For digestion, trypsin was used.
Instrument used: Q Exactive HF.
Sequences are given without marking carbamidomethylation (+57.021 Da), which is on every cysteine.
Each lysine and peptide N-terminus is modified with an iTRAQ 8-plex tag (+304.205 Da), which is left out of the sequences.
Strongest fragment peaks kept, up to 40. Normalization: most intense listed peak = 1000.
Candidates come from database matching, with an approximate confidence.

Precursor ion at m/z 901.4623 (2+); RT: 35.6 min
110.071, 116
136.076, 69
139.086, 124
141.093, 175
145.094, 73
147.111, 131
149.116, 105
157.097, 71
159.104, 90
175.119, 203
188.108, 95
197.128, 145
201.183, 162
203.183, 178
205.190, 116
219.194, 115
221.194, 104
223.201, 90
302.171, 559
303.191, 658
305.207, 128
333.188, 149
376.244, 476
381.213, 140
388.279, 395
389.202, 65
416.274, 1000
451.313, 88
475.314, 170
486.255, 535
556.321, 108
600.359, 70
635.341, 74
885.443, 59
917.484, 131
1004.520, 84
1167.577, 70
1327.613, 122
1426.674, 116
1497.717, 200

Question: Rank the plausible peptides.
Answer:
1. AVCYSPYTPIGNR | 99%

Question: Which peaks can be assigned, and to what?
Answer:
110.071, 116 n/a
136.076, 69 Imm-Y
139.086, 124 n/a
141.093, 175 n/a
145.094, 73 n/a
147.111, 131 n/a
149.116, 105 n/a
157.097, 71 n/a
159.104, 90 n/a
175.119, 203 y1
188.108, 95 n/a
197.128, 145 n/a
201.183, 162 n/a
203.183, 178 n/a
205.190, 116 n/a
219.194, 115 n/a
221.194, 104 n/a
223.201, 90 n/a
302.171, 559 n/a
303.191, 658 n/a
305.207, 128 n/a
333.188, 149 n/a
376.244, 476 b1
381.213, 140 n/a
388.279, 395 n/a
389.202, 65 n/a
416.274, 1000 n/a
451.313, 88 n/a
475.314, 170 b2
486.255, 535 n/a
556.321, 108 y5
600.359, 70 n/a
635.341, 74 b3
885.443, 59 b5
917.484, 131 y8
1004.520, 84 y9
1167.577, 70 y10
1327.613, 122 y11
1426.674, 116 y12
1497.717, 200 n/a

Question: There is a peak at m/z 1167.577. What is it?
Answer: Peak m/z 1167.577 -> y10: the last 10 residues (YSPYTPIGNR), charge 1+.

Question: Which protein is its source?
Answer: Antiviral protein (C7M84_010374, A0A423T459), residues 31 to 43 (shared; other genes: 1).

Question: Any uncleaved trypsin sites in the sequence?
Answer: No missed cleavages.